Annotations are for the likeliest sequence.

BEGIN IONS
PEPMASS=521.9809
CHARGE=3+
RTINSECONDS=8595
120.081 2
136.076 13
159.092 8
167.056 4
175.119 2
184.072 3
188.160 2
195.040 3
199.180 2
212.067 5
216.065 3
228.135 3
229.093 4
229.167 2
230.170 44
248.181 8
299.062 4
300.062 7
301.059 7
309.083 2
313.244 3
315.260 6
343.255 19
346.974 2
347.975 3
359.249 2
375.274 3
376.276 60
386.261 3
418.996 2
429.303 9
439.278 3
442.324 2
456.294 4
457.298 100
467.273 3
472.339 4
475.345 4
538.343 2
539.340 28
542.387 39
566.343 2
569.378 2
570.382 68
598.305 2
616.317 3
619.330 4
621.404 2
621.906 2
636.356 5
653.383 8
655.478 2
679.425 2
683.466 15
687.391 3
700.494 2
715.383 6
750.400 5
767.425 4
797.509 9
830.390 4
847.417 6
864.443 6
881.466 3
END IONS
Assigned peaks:
y1 376.276
y2 539.340
y3 653.383
y4 767.425
y5 881.466
b1 343.255
b2 457.298
b3 570.382
b4 683.466
b5 797.509
y1-NH3 359.249
y3-NH3 636.356
y4-NH3 750.400
y5-NH3 864.443
a1 315.260
a2 429.303
a3 542.387
int NI 228.135
int NN 229.093
immonium Y 136.076
intact tag 230.170
Putative peptide: (tmt)-LNILNNNYK(tmt)
Probability: 99%
Mods: a TMT 6/10/11-plex tag on the N-terminus and a TMT 6/10/11-plex tag on K9
Formula: C65[13C]8H120N16[15N]2O19
Calculated mass: 1562.9186 Da
Error: +1.4 ppm
Share of listed intensity explained: 76%
Organism: Homo sapiens
Order not fixed by the main ion series: none

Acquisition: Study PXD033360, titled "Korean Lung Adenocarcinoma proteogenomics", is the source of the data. The sample was prepared from Homo sapiens. The sample: material: lung tissue; clinical group: never-smoker lung adenocarcinoma without EGFR or ALK alteration; extract: tryptic peptides, high-pH reversed-phase fraction, global proteome; fraction: 3. Digestion of the proteins employed trypsin. MS instrument: Q Exactive | fragmentation: HCD.